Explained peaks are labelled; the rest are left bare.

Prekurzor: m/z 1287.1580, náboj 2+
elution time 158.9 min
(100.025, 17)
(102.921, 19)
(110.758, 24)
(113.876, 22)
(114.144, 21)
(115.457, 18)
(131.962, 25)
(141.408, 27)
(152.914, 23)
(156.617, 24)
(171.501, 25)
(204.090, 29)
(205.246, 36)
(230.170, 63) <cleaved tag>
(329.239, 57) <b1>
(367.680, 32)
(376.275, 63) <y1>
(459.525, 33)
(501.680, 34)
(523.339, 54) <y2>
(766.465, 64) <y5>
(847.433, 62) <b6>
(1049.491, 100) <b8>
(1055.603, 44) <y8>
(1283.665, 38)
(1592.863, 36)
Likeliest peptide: [TMT6plex]-VTSTNDSDPWWAAFSGVFK[TMT6plex] - high
Modified residues: a TMT 6/10/11-plex tag on the N-terminus and a TMT 6/10/11-plex tag on K19
Calculated monoisotopic mass: 2572.3004 Da
Mass error: +0.4 ppm
Bonds covered: 7 of 18
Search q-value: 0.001
Protein: N-acyl-aliphatic-L-amino acid amidohydrolase (GFUS, A0ABI8A0W7)
Protein positions: 364-382
Residues whose order the peaks leave open: T2-D6, S7-D8, P9-W11, A12-F14, S15-V17

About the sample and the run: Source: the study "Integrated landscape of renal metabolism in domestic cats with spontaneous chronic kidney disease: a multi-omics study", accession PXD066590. In terms of species, the sample is from Felis catus. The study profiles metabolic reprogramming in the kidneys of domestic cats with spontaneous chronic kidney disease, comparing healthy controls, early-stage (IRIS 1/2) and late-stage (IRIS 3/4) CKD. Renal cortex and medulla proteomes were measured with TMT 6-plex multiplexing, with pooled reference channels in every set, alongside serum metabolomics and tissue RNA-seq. Digestion: trypsin. MS/MS acquired on Orbitrap Fusion Lumos.